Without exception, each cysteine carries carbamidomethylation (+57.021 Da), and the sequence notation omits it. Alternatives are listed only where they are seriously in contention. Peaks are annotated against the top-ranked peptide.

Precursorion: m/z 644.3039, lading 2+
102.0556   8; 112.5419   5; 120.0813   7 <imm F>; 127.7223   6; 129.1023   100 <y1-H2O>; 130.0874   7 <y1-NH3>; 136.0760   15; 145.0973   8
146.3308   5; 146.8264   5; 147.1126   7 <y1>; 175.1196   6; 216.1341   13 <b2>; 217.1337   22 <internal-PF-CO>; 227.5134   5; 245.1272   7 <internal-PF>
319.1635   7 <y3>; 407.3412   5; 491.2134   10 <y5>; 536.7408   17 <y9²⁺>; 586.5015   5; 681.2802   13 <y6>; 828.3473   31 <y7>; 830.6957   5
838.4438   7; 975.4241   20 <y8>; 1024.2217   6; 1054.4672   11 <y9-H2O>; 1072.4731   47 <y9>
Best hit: SKPFFW(kyn)GDGDK, 0.90
Formula: C60H82N14O18
Calculated mass: 1286.5932 Da
Intensity explained: 78%
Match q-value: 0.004
Protein: Cytochrome c oxidase subunit 13, mitochondrial (COX13, P32799)
Precursor neutral mass: 1286.593 Da

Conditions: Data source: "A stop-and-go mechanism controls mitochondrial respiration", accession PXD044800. In terms of species, the sample is from Saccharomyces cerevisiae. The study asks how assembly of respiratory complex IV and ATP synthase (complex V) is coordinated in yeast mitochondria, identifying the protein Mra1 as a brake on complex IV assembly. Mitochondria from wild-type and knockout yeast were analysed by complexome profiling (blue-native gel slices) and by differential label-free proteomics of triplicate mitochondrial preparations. Conditions of this sample: material: mitochondria. Enzyme: trypsin. The experiment used Orbitrap Exploris 480 as its mass spectrometer.